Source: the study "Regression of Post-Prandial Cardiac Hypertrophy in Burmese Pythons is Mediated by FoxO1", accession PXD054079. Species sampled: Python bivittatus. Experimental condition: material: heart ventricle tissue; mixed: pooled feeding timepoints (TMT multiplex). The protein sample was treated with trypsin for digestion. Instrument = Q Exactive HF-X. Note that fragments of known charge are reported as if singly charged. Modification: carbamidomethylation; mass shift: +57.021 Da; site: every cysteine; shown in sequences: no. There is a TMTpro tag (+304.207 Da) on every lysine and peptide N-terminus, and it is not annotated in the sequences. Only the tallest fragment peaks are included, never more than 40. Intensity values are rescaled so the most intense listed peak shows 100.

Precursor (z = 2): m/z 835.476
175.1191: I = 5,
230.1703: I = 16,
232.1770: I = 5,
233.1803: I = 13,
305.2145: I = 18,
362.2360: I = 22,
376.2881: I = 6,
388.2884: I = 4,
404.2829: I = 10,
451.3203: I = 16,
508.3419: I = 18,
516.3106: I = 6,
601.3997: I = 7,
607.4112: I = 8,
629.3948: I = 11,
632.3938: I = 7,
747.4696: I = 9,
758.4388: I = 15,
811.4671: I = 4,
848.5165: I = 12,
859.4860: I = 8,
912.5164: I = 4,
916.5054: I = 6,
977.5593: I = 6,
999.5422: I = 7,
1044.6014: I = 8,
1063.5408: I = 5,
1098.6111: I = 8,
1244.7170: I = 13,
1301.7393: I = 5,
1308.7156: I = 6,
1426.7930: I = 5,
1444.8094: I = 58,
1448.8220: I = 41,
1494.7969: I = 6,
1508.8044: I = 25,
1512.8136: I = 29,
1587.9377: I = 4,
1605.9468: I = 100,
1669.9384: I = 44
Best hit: GPGLETGM(ox)VGK (secure, 99%)
Molecular formula: C60[13C]14H126N14[15N]4O22S
Monoisotopic mass: 1668.9366 Da
Bonds covered: 9 of 10
Protein's organism: Python bivittatus
Peak assignments: 1669.9384 precursor; 362.2360 b1; 508.3419 y2; 305.2145 tag ion; 451.3203 y1; 758.4388 b5; 1244.7170 y10-CH4SO; 848.5165 y6-CH4SO; 629.3948 b4; 747.4696 y5-CH4SO; 607.4112 y3; 859.4860 b6; 1098.6111 b9-CH4SO; 601.3997 a4; 999.5422 b8-CH4SO; 916.5054 b7; 516.3106 b3; 977.5593 y7-CH4SO; 1308.7156 y10; 1063.5408 b8; 811.4671 y5; 912.5164 y6